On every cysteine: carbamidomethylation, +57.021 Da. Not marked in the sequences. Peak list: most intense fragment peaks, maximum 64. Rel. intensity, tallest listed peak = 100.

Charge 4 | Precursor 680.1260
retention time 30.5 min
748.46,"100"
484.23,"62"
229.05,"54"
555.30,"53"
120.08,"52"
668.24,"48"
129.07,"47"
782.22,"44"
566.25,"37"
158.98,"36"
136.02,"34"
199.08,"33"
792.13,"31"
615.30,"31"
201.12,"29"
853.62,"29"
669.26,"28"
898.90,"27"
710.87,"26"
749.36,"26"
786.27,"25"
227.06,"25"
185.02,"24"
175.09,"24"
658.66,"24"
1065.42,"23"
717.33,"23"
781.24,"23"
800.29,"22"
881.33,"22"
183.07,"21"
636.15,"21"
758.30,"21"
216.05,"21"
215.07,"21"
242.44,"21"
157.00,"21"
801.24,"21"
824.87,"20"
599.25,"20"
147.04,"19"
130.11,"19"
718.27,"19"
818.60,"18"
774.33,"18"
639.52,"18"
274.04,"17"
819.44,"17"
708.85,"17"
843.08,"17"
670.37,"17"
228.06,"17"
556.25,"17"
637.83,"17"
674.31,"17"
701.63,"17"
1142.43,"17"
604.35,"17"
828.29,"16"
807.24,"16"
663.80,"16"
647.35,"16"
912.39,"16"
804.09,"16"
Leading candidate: ASSQTLAFRPFQIKDDMLLAPIVR
P(correct): 0.99
PTMs: none; Elemental formula: C123H201N33O34S; Precursor mass error: +0.5 ppm; Explained intensity: 31%; Bond coverage: 10 of 23; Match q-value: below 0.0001
Annotated peaks:
mz,ion
175.09,y(1)
274.04,y(2)
484.23,y(4)
555.30,y(5)
912.39,y(8)
1142.43,y(10)
1065.42,y(18)^2
748.46,y(19)^3
782.22,y(20)^3
158.98,b(2)
157.00,y(1)-18
668.24,y(6) or b(12)^2
120.08,imm(F)
556.25,y(5) 13C

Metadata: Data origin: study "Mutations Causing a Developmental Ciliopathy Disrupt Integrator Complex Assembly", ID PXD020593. Species listed for the study: Drosophila melanogaster and Homo sapiens. Sample details: strain: S2. Cleaved with trypsin. The data come from Orbitrap Fusion. Fragment m/z values are accurate only to about 0.5.